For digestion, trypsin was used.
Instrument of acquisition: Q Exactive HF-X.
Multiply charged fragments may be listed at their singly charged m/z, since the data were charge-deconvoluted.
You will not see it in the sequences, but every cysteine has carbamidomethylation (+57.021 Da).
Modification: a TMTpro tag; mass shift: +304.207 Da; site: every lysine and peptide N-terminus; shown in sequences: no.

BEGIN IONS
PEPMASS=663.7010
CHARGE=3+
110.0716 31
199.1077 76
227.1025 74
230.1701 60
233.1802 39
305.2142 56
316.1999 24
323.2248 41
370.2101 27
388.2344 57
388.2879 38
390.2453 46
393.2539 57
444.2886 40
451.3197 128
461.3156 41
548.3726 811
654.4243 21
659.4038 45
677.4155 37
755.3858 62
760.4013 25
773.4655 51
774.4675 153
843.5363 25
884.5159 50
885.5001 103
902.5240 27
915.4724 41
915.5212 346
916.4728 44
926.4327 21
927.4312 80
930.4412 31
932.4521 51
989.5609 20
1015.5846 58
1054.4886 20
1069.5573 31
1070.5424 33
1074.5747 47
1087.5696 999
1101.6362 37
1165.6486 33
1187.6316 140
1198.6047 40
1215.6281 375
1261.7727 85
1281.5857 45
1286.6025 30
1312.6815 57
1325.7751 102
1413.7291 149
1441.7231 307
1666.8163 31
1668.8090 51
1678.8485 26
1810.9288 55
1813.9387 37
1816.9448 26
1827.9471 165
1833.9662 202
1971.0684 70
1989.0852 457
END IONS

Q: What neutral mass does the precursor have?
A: By the relation M = (m/z − 1.00728) × 3, M is 1988.081 Da.

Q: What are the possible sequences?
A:
#1 RPLEDGDQPEPK [near certain, 99%]

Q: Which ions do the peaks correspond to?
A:
199.1077	int(PE-CO)
227.1025	int(PE)
305.2142	intact tag
451.3197	y1
461.3156	b1
548.3726	y2
654.4243	b3-NH3
659.4038	y3-H2O
677.4155	y3
774.4675	y4
884.5159	y5-H2O
885.5001	y5-NH3
902.5240	y5
915.5212	b5
1069.5573	b7-H2O
1070.5424	b7-NH3
1074.5747	y7
1087.5696	b7
1187.6316	a8
1198.6047	b8-NH3
1215.6281	b8
1312.6815	b9
1413.7291	y10-H2O
1441.7231	b10
1989.0852	p

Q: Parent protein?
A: Far upstream element-binding protein 1 (FUBP1, A0A9F2QW50), residues 63 to 74.

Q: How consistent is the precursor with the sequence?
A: Calc. m/z 663.7014, error -0.6 ppm.

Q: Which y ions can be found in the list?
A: y1, y2, y3, y4, y5 and y7.

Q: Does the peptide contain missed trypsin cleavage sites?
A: None.